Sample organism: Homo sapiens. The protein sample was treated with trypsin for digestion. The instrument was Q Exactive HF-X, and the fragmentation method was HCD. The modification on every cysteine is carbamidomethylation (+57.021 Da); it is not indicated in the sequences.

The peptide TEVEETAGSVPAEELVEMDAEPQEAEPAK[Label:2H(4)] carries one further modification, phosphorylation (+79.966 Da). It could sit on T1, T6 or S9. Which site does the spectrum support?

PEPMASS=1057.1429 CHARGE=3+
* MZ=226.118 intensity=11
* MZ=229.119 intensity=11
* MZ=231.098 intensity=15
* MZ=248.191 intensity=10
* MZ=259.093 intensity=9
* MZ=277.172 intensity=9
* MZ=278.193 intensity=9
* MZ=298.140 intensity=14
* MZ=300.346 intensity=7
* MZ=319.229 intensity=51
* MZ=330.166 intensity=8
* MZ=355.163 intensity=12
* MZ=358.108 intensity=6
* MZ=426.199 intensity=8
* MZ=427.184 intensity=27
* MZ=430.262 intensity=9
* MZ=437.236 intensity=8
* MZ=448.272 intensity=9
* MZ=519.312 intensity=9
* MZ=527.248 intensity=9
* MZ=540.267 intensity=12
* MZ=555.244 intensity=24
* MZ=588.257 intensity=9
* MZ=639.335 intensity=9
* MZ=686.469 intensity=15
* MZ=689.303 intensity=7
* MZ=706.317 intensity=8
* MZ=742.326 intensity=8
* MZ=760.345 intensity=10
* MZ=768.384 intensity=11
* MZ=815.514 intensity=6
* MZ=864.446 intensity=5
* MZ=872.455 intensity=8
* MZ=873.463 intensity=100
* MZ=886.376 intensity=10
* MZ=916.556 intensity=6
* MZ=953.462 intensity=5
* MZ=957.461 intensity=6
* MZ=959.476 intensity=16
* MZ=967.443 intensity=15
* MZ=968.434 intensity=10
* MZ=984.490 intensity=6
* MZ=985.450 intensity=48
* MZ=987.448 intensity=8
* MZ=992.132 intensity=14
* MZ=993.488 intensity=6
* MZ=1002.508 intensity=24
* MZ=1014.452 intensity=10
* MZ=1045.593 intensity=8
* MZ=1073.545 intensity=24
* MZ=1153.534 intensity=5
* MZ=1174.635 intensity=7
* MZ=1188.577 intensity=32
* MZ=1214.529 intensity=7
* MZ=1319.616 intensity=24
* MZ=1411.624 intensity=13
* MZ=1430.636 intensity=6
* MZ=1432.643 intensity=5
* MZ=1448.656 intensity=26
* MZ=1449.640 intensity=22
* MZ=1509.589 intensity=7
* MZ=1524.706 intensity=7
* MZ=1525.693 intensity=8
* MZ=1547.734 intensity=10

The position is S9, as in TEVEETAGS[Phospho]VPAEELVEMDAEPQEAEPAK[Label:2H(4)]. There is a fit between b6 at 689.303 and b7 at 760.345 and S9, and none between b6 at 689.303 and b7 at 760.345 and T6. There is a fit between b2 at 231.098, b5 at 588.257 and b7 at 760.345 and S9, and none between b2 at 231.098, b5 at 588.257 and b7 at 760.345 and T1.

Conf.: very high, 98%
Fragment assignments: internal-PQ at 226.12, internal-EV at 229.12, b2 at 231.10, internal-EE at 259.09, internal-PAE at 298.14, y3 at 319.23, b3 at 330.17, internal-EPQ at 355.16, internal-AEPQ at 426.20, internal-PAEE at 427.18, y4-H2O at 430.26, y8^2 at 437.24, y4 at 448.27, y5 at 519.31, internal-PAEEL at 540.27, internal-PQEAE at 555.24, b5 at 588.26, internal-PAEELV at 639.34, b6 at 689.30, b7-H2O at 742.33, b7 at 760.35, y8 at 873.46, b9-H3PO4 at 886.38, y9-H2O at 984.49, b10-H3PO4 at 985.45, y9 at 1002.51, y10 at 1073.55, b12-H3PO4 at 1153.53, y11 at 1188.58, y12 at 1319.62, b14-H3PO4 at 1411.62, y13-H2O at 1430.64, y13 at 1448.66, b14 at 1509.59, b15-H3PO4 at 1524.71, y28-H2O^2 at 1525.69, y14 at 1547.73